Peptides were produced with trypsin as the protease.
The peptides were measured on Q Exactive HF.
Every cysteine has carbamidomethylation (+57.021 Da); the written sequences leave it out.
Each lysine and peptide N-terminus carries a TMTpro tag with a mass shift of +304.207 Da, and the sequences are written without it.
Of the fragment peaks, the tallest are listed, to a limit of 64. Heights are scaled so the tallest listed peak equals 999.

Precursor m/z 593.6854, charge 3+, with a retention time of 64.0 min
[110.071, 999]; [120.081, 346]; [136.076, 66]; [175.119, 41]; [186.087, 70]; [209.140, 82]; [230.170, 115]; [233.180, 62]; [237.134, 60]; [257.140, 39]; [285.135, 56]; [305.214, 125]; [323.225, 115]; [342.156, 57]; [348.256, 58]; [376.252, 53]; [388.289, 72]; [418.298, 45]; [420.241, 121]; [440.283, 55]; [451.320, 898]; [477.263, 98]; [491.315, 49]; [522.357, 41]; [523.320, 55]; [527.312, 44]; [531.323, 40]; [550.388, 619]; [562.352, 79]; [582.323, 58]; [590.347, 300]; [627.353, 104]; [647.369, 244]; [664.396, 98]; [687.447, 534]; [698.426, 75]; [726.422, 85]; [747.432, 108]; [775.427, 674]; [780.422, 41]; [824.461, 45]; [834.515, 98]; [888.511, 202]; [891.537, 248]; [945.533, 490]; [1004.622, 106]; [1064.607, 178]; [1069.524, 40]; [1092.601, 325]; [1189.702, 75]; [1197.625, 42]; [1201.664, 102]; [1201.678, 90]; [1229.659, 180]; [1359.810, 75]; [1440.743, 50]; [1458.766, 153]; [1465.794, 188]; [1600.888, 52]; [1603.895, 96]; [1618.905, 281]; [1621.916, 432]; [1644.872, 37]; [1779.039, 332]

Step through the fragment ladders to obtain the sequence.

With a charge of 3+, the precursor at m/z 593.6854 amounts to 1778.034 Da as a neutral molecule.

With water plus a proton (19.018) as the starting point, the y ladder from the C-terminus reads:
y1 451.320: +432.302 = K(+304.21)
y2 550.388: +99.068 = V
y3 687.447: +137.059 = H
y4 834.515: +147.068 = F
y5 891.537: +57.022 = G
y6 1004.622: +113.085 = L/I
y8 1189.702: +185.080 = a gap consistent with A + N, or G + Q
y10 1359.810: +170.108 = a gap consistent with A + V, or G + L/I
Last y ion to whole peptide (MH+): 419.23 = a gap consistent with D, after taking off the terminal +304.21

The b ladder begins at 1.007 (a proton) and is read from the N-terminus:
b1 420.241: +419.234 = a gap consistent with D, after taking off the terminal +304.21
b2 477.263: +57.022 = G
b3 590.347: +113.084 = L/I
b4 647.369: +57.022 = G
b5 775.427: +128.058 = Q
b6 888.511: +113.084 = L/I
b7 945.533: +57.022 = G
b8 1092.601: +147.068 = F
b9 1229.659: +137.058 = H
The whole peptide (MH+ - H2O) lies 531.37 above the last b ion, matching a gap consistent with K(+304.21) + V

The steps fix [419.234]GLGQLGFHVK, where a mass stands for residues that they leave open. Read L as L or I.

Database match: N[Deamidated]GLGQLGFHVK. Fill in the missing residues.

419.234 = [TMTpro]-N[Deamidated] (calculated 419.234)
The whole peptide comes to 1778.034 Da, against 1778.034 measured.

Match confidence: firm, 99%
Peak labels: 110.071 (H immonium), 451.320 (y1), 775.427 (b5), 550.388 (y2), 687.447 (y3), 945.533 (b7), 120.081 (F immonium), 1779.039 (p), 1092.601 (b8), 590.347 (b3), 891.537 (y5), 647.369 (b4), 888.511 (b6), 1229.659 (b9), 1064.607 (a8), 305.214 (cleaved tag), 420.241 (b1), 747.432 (a5), 1004.622 (y6), 1201.664 (a9), 477.263 (b2), 834.515 (y4), 209.140 (internal HV-CO), 562.352 (a3), 1359.810 (y10), 1189.702 (y8), 186.087 (internal GQ), 237.134 (internal HV), 342.156 (internal GFH), 285.135 (internal FH), 257.140 (internal FH-CO)